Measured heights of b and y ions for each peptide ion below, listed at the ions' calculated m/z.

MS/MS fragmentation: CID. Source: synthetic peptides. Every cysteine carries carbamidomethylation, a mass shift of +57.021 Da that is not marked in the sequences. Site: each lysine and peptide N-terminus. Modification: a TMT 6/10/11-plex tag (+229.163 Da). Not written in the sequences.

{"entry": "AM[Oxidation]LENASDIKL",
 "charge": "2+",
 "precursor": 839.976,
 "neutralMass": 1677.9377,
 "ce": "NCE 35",
 "mz_values": [774.429, 602.444, 1077.508, 489.360, 717.471, 804.412, 989.583, 690.369, 875.540, 1118.625, 1190.592, 1231.710, 301.207, 448.243, 561.327, 689.876, 1378.745, 962.481],
 "intensity_values": [100, 94, 52, 23, 23, 23, 19, 16, 13, 13, 13, 10, 6, 6, 6, 6, 6, 3],
 "label": ["b10^2+", "y3", "b8", "y2", "y4", "b5", "y7", "b4", "y6", "y8", "b9", "y9", "b1", "b2", "b3", "y10^2+", "y10", "b7"]}

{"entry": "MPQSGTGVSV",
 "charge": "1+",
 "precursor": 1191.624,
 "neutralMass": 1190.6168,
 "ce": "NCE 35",
 "mz_values": [831.423, 987.513, 888.445, 1074.545, 586.322, 673.354, 730.376, 361.211, 606.309, 458.263],
 "intensity_values": [100, 82, 32, 32, 12, 12, 10, 6, 4, 1],
 "label": ["b6", "b8", "b7", "b9", "b3", "b4", "b5", "b1", "y7", "b2"]}

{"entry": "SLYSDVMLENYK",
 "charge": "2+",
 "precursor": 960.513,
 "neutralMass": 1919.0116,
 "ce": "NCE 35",
 "mz_values": [795.409, 1125.618, 894.477, 1026.549, 895.509, 653.382, 1327.677, 782.425, 1025.517, 1267.644, 1490.740, 539.339, 376.276, 1138.602, 593.350, 430.286, 1544.750, 1240.645, 680.382, 1603.824, 317.202, 1381.687],
 "intensity_values": [100, 67, 48, 47, 44, 40, 35, 33, 32, 32, 31, 27, 23, 23, 21, 20, 18, 16, 9, 9, 7, 3],
 "label": ["b5", "y7", "b6", "y6", "y5", "y3", "y9", "y4", "b7", "b9", "y10", "y2", "y1", "b8", "b3", "b2", "b11", "y8", "b4", "y11", "b1", "b10"]}

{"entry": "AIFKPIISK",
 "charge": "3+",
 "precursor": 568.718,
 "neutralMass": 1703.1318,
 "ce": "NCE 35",
 "mz_values": [459.812, 786.529, 645.931, 621.423, 463.308, 702.473, 414.291, 576.392, 376.276, 301.207, 664.939, 508.339, 561.360, 689.476, 572.397, 918.618, 393.768],
 "intensity_values": [100, 62, 29, 27, 26, 26, 17, 17, 16, 15, 15, 8, 8, 6, 3, 3, 1],
 "label": ["b4^2+", "y5", "y7^2+", "b7^2+", "y2", "y8^2+", "b2", "y3", "y1", "b1", "b8^2+", "b5^2+", "b3", "y4", "y6^2+", "b4", "y5^2+"]}